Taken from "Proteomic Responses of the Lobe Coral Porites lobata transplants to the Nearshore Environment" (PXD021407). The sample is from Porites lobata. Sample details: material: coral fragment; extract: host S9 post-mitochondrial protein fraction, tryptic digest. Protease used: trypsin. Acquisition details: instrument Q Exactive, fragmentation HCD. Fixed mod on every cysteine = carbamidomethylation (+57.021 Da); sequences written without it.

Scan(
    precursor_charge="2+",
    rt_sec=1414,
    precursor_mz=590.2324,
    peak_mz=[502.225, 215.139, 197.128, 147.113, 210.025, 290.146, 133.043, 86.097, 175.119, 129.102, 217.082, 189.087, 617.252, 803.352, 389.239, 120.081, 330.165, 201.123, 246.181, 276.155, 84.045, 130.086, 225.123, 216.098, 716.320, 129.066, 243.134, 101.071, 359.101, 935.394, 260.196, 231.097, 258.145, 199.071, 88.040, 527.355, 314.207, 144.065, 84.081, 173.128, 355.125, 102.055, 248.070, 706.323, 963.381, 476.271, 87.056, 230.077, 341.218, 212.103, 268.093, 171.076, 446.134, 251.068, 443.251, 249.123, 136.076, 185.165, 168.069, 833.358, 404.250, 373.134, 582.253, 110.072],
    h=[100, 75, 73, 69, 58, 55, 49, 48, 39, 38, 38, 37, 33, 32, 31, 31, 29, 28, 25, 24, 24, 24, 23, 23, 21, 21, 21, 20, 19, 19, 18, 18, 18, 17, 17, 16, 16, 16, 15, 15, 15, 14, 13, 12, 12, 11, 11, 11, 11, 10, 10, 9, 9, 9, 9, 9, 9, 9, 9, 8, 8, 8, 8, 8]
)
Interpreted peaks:
a1	88.04
imm(C(cam))	133.04
y1	175.12
a2	189.09
b2-H2O	199.07
b2	217.08
y2	290.15
b3-H2O	359.10
b4-H2O	446.13
y4	502.23
y5	617.25
y6	716.32
y7	803.35
y8	963.38
Top candidate: DTCSVDPDDR
Match confidence: 99%
Theoretical neutral mass: 1178.4510 Da | Precursor error: -0.6 ppm | Bonds covered: 7 of 9 | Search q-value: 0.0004 | From protein: P-type domain-containing protein (PLOB_00033148, A0ABN8P0D7) | Residues: 1-10 | Protein's organism: Porites lobata | Neutral mass: 1178.450 Da | Order not fixed by the main ion series: D1-T2, P7-D8